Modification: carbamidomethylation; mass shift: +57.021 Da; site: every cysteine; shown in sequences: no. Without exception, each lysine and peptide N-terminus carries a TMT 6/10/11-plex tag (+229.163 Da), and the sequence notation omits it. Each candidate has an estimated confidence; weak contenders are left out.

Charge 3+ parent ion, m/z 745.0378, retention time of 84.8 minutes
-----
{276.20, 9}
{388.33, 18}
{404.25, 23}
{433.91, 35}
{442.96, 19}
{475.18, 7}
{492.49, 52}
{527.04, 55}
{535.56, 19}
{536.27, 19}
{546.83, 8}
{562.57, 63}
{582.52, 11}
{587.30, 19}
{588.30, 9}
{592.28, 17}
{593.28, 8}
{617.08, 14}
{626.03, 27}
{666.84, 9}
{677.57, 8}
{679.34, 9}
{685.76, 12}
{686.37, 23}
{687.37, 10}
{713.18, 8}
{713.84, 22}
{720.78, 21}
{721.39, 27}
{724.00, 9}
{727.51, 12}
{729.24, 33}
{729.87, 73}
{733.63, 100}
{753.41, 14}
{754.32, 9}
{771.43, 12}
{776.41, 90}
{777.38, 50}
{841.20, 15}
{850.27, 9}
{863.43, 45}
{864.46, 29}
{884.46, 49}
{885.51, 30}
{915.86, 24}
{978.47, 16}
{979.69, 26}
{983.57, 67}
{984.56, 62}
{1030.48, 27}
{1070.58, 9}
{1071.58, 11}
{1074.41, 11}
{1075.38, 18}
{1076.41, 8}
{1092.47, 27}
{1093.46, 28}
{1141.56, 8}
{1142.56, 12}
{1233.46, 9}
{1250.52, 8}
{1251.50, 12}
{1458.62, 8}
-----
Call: ELDPSLVSANDSPSGMQTR, probability 99%
Molecular formula: C89[13C]4H154N25[15N]O35S
Calculated mass: 2232.0895 Da
Intensity explained: 54%
Bonds covered: 15 of 18
Protein: Telomere-associated protein RIF1 (RIF1, Q5UIP0)
Organism: Homo sapiens
Neutral mass: 2232.092 Da
Residues whose order the peaks leave open: E1-D3, P4-S5
Peak assignments:
mz,ion
276.20,y2
404.25,y3
442.96,b6++
492.49,b7++
546.83,y10++
562.57,b9-H2O++
582.52,y11++
587.30,b3
588.30,b3 13C
592.28,y5
593.28,y5 13C
626.03,y12++
679.34,y6
685.76,b11++
729.24,b12++
753.41,b5-H2O
754.32,b5-H2O 13C
771.43,b5
776.41,y7
777.38,y7 13C
850.27,b15++
863.43,y8
864.46,y8 13C
884.46,b6
885.51,b6 13C
978.47,y9
979.69,b17++
983.57,b7
1030.48,b18++
1070.58,b8
1092.47,y10
1141.56,b9
1250.52,y12

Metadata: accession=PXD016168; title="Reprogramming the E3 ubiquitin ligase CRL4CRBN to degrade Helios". The biological material was derived from Homo sapiens. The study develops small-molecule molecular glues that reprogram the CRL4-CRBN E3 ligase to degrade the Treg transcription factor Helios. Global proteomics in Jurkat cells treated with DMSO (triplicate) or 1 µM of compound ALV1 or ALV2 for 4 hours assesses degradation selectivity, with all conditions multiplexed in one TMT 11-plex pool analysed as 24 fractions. Sample details: run type: fraction series; strain: Jurkat; material: cells; health: T-cell acute lymphoblastic leukemia cell line; time: 4 hours; tmt channels: vehicle (DMSO) x3, ALV1 1 µM, ALV2 1 µM; fraction: 1. Proteins were digested with trypsin. Instrument: Orbitrap Fusion Lumos; fragmentation: CID. MS2 resolution: low (0.5 m/z tolerance).